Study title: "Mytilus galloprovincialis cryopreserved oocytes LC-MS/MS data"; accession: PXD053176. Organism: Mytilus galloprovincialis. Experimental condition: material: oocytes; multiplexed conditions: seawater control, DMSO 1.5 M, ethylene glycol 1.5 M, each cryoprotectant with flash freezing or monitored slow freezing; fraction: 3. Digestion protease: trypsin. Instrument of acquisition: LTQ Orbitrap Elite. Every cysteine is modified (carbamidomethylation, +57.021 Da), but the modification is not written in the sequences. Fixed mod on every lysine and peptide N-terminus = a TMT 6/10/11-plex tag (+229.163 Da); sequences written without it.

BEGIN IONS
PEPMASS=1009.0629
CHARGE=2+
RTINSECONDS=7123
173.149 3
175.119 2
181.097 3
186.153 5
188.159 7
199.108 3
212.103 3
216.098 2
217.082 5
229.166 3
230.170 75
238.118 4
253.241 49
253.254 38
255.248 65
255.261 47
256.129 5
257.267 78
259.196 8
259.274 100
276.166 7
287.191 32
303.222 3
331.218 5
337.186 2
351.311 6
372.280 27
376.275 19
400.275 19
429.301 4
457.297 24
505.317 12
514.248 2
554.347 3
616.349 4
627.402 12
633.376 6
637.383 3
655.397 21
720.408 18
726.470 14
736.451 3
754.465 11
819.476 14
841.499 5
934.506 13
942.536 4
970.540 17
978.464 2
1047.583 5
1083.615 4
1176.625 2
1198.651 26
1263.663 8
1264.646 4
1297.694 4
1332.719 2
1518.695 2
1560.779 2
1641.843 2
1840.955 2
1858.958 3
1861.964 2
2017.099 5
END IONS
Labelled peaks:
  376.275 y1 +K
  505.317 y2 +E
  633.376 y3 +Q
  720.408 y4 +S
  819.476 y5 +V
  934.506 y6 +D
  1047.583 y7 +I
  1176.625 y8 +E
  1263.663 y9 +S
  287.191 b1 +G
  400.275 b2 +L
  457.297 b3 +G
  554.347 b4 +P
  655.397 b5 +T
  754.465 b6 +V
  841.499 b7 +S
  970.540 b8 +E
  1083.615 b9 +I
  1198.651 b10 +D
  1641.843 b14
  616.349 y3-NH3
  637.383 b5-H2O
  736.451 b6-H2O
  259.196 a1
  372.280 a2
  429.301 a3
  627.402 a5
  726.470 a6
  238.118 int(GPT-H2O)
  256.129 int(GPT)
  514.248 int(PTVSE)
  230.170 tag ion
Interpretation: GLGPTVSEIDVSQEK (firm)
Modified residues: only the fixed ones | Chemical formula: C82[13C]8H151N19[15N]2O30 | Precursor error: -1.6 ppm | Matched intensity: 47% | Cleavages seen: 14 of 14 | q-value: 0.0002 | Species: Mytilus galloprovincialis | Order taken from the database: none